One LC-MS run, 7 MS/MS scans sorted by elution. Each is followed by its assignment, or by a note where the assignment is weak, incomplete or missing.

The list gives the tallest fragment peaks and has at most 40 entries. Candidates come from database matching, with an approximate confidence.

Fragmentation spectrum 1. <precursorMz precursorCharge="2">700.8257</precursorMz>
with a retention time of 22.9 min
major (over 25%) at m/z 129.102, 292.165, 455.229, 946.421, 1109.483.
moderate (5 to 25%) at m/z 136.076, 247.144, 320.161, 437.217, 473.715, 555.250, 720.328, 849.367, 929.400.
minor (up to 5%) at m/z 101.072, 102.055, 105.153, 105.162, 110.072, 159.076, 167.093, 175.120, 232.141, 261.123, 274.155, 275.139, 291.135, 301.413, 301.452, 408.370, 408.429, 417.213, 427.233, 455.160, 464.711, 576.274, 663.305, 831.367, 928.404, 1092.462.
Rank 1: YKYPEGSSQE(cam)R (confidence 70%)
Marked peaks: 101.072 is Imm-Q; 102.055 is Imm-E; 136.076 is Imm-Y; 175.120 is y1; 261.123 is int YP; 274.155 is b2-H2O; 275.139 is b2-NH3; 292.165 is b2; 427.233 is a3; 437.217 is b3-H2O; 455.229 is b3; 464.711 is y8-H2O^2; 473.715 is y8^2; 555.250 is y9^2; 576.274 is y4; 663.305 is y5; 720.328 is y6; 831.367 is y7-H2O; 849.367 is y7; 928.404 is y8-H2O; 929.400 is y8-NH3; 946.421 is y8; 1092.462 is y9-NH3; 1109.483 is y9

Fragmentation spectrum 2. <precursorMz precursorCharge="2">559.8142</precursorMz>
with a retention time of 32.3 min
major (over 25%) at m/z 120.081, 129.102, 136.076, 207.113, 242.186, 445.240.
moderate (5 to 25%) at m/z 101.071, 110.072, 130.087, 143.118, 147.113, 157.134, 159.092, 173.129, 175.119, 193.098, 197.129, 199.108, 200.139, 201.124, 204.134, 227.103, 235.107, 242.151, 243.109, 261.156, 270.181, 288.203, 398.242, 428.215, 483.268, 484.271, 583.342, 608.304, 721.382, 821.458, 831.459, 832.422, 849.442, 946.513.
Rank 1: (cam)-VLQLYPSNK (confidence 70%)
Marked peaks: 101.071 is Imm-Q; 129.102 is a1; 130.087 is y1-NH3; 136.076 is Imm-Y; 147.113 is y1; 242.151 is int LQ; 242.186 is a2; 261.156 is y2; 270.181 is b2; 398.242 is b3; 428.215 is y4-NH3; 445.240 is y4; 608.304 is y5; 721.382 is y6; 832.422 is y7-NH3; 849.442 is y7

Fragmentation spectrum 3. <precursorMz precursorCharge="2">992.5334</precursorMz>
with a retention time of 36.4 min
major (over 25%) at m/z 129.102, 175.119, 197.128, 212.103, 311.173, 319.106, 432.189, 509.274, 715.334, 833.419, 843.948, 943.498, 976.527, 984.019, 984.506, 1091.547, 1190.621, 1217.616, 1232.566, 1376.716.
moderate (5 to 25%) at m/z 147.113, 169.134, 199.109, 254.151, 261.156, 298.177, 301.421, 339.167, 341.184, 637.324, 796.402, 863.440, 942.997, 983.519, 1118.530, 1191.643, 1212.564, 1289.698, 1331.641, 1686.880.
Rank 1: VPTPNVSVVDLTC(cam)RLE(cam)K (confidence 70%)
Marked peaks: 129.102 is y1-H2O; 147.113 is y1; 169.134 is a2; 197.128 is b2; 199.109 is int PT; 212.103 is int PN; 298.177 is b3; 311.173 is int PNV; 509.274 is b5; 843.948 is y14^2; 863.440 is y6; 942.997 is y16^2; 943.498 is y16^2 iso1; 976.527 is y7; 983.519 is precursor-H2O^2; 984.019 is precursor-NH3^2; 1091.547 is y8; 1190.621 is y9; 1289.698 is y10; 1376.716 is y11; 1686.880 is y14

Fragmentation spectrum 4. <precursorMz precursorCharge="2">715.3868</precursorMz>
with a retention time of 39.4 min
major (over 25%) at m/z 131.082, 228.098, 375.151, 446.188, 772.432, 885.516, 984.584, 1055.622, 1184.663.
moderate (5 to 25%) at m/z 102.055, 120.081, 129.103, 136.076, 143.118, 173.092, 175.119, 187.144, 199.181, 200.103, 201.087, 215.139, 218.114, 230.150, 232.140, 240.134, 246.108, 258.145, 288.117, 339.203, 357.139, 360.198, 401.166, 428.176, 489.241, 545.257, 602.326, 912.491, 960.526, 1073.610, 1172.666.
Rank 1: (cam)-TSEAVLGLLEQGR (confidence 65%)
Marked peaks: 102.055 is Imm-E; 131.082 is a1; 173.092 is int EA-CO; 175.119 is y1; 201.087 is int EA; 218.114 is a2; 228.098 is b2-H2O; 232.140 is y2; 246.108 is b2; 288.117 is int SEA; 357.139 is b3-H2O; 360.198 is y3; 375.151 is b3; 428.176 is b4-H2O; 446.188 is b4; 489.241 is y4; 545.257 is b5; 602.326 is y5; 772.432 is y7; 885.516 is y8; 984.584 is y9; 1055.622 is y10; 1184.663 is y11

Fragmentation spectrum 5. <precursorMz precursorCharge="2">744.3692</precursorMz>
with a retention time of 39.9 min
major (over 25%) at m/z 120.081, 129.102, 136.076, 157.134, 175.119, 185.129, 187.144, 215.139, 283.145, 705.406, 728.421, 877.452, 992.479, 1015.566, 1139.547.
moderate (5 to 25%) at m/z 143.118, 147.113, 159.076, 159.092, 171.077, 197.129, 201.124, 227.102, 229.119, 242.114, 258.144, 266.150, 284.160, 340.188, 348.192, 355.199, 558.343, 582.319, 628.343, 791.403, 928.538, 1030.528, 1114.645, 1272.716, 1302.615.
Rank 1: AIYFDGDFGQVVR picked at isotope +1 (confidence 99%)
Marked peaks: 120.081 is Imm-F; 136.076 is Imm-Y; 157.134 is a2; 175.119 is y1; 185.129 is b2; 348.192 is b3; 558.343 is y5; 705.406 is y6; 877.452 is y8; 992.479 is y9; 1139.547 is y10; 1302.615 is y11

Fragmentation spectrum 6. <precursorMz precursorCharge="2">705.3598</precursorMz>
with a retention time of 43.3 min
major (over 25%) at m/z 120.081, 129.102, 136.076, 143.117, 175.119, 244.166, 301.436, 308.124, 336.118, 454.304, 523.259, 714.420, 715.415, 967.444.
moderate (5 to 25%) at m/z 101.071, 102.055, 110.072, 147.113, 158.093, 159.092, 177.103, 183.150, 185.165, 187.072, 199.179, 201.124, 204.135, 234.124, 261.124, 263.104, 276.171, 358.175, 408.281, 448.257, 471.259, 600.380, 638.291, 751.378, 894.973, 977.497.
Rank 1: (cam)-DYFNVPYPLPK (confidence 40%); else D(cam)YFNVPYPLPK (confidence 30%)
Same sequence; the site is what is uncertain.
Marked peaks, assuming the first: 120.081 is Imm-F; 129.102 is y1-H2O; 136.076 is Imm-Y; 147.113 is y1; 244.166 is y2; 308.124 is a2; 336.118 is b2; 358.175 is int PYP; 454.304 is y4; 471.259 is int PYPL; 714.420 is y6

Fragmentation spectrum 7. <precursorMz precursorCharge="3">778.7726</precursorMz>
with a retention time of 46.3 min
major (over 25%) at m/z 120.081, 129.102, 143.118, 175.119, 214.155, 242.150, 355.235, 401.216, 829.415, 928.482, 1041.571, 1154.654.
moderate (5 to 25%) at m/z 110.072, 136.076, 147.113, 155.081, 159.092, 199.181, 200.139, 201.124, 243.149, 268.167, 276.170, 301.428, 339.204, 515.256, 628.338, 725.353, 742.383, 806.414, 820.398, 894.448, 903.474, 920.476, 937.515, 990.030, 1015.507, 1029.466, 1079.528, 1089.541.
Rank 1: IALPDLAGAGNSVLLVSNLNPER picked at isotope +1 (confidence 85%)
Marked peaks: 175.119 is y1; 242.150 is int LAG; 401.216 is y3; 515.256 is y4; 628.338 is y5; 725.353 is y6-NH3; 742.383 is y6; 829.415 is y7; 928.482 is y8; 1041.571 is y9; 1154.654 is y10

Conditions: Organism(s): Equus caballus. Experimental condition: material: embryo (conceptus). Proteolysis was carried out with trypsin. MS instrument: Q Exactive HF | fragmentation: HCD.